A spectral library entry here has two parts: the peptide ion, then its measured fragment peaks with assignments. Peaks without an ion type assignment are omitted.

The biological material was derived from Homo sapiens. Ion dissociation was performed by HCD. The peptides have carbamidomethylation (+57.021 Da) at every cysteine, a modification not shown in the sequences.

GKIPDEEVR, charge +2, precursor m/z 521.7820
158.093 11 y1-NH3
168.114 21 b2-H2O
169.098 51 b2-NH3
175.120 67 y1
186.124 471 b2
213.088 21 internal PD
257.161 14 y2-NH3
271.214 31 a3
274.188 186 y2
281.198 330 b3-H2O
282.179 19 b3-NH3
299.209 316 b3
342.131 20 internal PDE
372.681 84 y6^2
403.231 45 y3
429.223 16 y7^2
471.174 40 internal PDEE
514.263 17 y4-H2O
532.274 294 y4
570.242 18 internal PDEEV
630.275 14 y5-NH3
647.302 65 y5
727.329 31 y6-NH3
744.354 999 y6
857.439 124 y7
Estimated confidence: 0.99